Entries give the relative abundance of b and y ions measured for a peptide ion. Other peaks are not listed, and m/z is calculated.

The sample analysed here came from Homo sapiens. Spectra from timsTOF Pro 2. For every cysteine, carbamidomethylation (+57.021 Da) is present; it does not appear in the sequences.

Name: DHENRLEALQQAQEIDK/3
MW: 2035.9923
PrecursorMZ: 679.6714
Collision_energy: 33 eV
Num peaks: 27
253.093 364 b2
326.644 642 b5++
375.224 715 y3
382.136 324 b3
447.707 999 b7++
483.225 635 b8++
504.266 423 y4
536.785 661 y9++
539.767 655 b9++
603.797 562 b10++
632.325 251 y5
667.826 635 b11++
703.345 734 b12++
703.362 728 y6
765.364 463 b6
767.374 675 b13++
828.439 483 y14++
831.421 278 y7
892.961 384 y15++
894.406 318 b7
945.951 596 b16++
959.479 370 y8
961.490 496 y16++
965.444 284 b8
1072.563 410 y9
1078.528 364 b9
1206.586 66 b10

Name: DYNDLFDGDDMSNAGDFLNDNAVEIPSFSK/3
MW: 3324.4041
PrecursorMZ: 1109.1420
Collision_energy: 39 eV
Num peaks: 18
393.140 837 b3
508.167 81 b4
565.298 432 y5
621.251 423 b5
660.825 468 y12++
678.382 387 y6
768.320 567 b6
790.901 873 y14++
807.425 999 y7
906.493 414 y8
912.444 693 y17++
1055.395 189 b9
1091.573 243 y10
1136.015 396 y21++
1279.553 405 y24++
1320.643 306 y12
1353.087 540 y25++
1502.538 459 b13

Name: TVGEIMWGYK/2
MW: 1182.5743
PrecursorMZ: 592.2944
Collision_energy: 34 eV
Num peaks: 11
258.145 561 b3
310.176 484 y2
367.198 607 y3
387.187 361 b4
500.271 430 b5
553.277 307 y4
631.312 338 b6
684.317 645 y5
797.401 722 y6
874.413 461 b8
983.466 999 y8

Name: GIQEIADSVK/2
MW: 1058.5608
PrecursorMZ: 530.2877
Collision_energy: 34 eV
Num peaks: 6
428.214 462 b4
448.240 528 y4
519.277 999 y5
632.361 512 y6
761.404 462 y7
889.463 446 y8

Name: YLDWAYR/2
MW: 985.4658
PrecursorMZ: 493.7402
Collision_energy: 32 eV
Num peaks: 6
338.182 457 y2
392.182 330 b3
409.219 670 y3
595.299 999 y4
710.326 808 y5
823.410 457 y6

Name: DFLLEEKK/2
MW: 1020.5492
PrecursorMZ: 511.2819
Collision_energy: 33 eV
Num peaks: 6
263.103 721 b2
533.293 521 y4
646.377 999 y5
747.356 200 b6
759.461 348 y6
875.451 443 b7

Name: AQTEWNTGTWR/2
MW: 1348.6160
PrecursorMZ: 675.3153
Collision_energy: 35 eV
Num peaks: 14
301.151 761 b3
361.198 458 y2
430.193 71 b4
462.246 303 y3
519.267 315 y4
616.273 303 b5
620.315 464 y5
730.315 274 b6
734.358 999 y6
831.363 244 b7
888.385 250 b8
920.437 500 y7
1049.480 553 y8
1150.528 934 y9

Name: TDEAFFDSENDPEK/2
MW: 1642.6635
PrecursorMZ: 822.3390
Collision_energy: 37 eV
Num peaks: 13
346.124 999 b3
373.208 585 y3
417.162 900 b4
564.230 999 b5
711.298 414 b6
818.353 90 y7
826.325 666 b7
933.380 594 y8
1080.448 315 y9
1227.516 846 y10
1271.470 639 b11
1298.554 189 y11
1427.596 432 y12

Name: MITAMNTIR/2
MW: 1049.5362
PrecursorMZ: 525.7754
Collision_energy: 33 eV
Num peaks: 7
288.203 917 y2
417.217 237 b4
503.294 319 y4
634.334 639 y5
705.371 319 y6
806.419 999 y7
919.503 546 y8